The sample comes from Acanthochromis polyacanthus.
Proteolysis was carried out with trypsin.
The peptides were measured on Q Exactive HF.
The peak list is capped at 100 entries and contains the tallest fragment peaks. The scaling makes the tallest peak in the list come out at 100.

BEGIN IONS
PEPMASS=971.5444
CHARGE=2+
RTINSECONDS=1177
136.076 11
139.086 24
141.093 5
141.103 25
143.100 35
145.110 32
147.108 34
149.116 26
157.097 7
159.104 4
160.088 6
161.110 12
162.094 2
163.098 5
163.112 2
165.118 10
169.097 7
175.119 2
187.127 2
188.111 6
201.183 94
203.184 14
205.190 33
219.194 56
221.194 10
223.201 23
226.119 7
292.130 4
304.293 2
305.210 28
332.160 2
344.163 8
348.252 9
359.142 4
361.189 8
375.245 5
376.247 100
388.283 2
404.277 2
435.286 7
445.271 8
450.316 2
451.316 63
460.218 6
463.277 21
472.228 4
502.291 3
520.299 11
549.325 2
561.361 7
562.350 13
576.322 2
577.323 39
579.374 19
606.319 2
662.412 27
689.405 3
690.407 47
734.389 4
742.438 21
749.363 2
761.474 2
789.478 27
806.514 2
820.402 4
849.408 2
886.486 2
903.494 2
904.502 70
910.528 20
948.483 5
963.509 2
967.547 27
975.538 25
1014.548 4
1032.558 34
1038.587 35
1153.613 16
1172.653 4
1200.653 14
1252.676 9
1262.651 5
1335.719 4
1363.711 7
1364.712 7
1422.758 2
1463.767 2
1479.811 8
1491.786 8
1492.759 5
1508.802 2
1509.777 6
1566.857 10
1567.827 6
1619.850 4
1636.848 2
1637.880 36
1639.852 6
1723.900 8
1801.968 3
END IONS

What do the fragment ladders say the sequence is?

The neutral mass calculated from the precursor m/z 971.5444 and charge 2+ is 1941.074 Da.

y-ion ladder, read starting at the C-terminus, from H2O plus a proton (19.018):
y1 451.316: +432.298 = K(+304.21)
y2 579.374: +128.058 = Q
y3 742.438: +163.064 = Y
y5 910.528: +168.090 = possibly A + P (order not shown)
y6 967.547: +57.019 = G
y7 1038.587: +71.040 = A
y8 1153.613: +115.026 = D
y9 1252.676: +99.063 = V
y 1479.811: +227.135 = possibly A + R, or L/I + N, or Q + V (order not shown)
MH+ minus the last y ion: 462.27 = possibly A + S, or G + T, after taking off the terminal +304.21 (order not shown)

We read the b series from the N-terminus, starting from a proton (1.007):
b1 376.247: +375.240 = A with the terminal +304.21
b2 463.277: +87.030 = S
b3 520.299: +57.022 = G
b4 577.323: +57.024 = G
b5 690.407: +113.084 = L/I
b6 789.478: +99.071 = V
b7 904.502: +115.024 = D
b8 975.538: +71.036 = A
b9 1032.558: +57.020 = G
b11 1200.653: +168.095 = possibly A + P (order not shown)
b12 1363.711: +163.058 = Y
Final b -> MH+ less water: 560.36 = possibly K(+304.21) + Q (order not shown)

The steps fix (itraq8)-ASGGLVDAG<gap 168.095>YQK(itraq8), where a mass stands for residues that they leave open. Leu and Ile weigh the same, so both are written L.

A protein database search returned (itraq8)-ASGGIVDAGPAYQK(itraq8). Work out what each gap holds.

PA weighs 168.090, for the gap of 168.095.
Whole peptide: calculated 1941.078 Da, measured 1941.074.

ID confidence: 0.99
Interpreted peaks: 376.247: b1 | 904.502: b7 | 451.316: y1 | 690.407: b5 | 577.323: b4 | 1038.587: y7 | 1032.558: b9 | 305.210: cleaved tag | 789.478: b6 | 662.412: a5 | 967.547: y6 | 141.103: PA-28 internal | 975.538: b8 | 742.438: y3 | 463.277: b2 | 910.528: y5 | 579.374: y2 | 1153.613: y8 | 1200.653: b11 | 562.350: y2-17 | 136.076: imm Y | 520.299: b3 | 348.252: a1 | 1252.676: y9 | 445.271: b2-18 | 1479.811: y12 | 1364.712: b12+i | 1363.711: b12 | 435.286: a2 | 561.361: y2-18 | 169.097: PA internal | 226.119: AGP internal | 460.218: PAYQ internal | 1014.548: b9-18 | 1172.653: a11 | 292.130: YQ internal | 1335.719: a12 | 502.291: b3-18 | 549.325: a4 | 332.160: PAY internal | 886.486: b7-18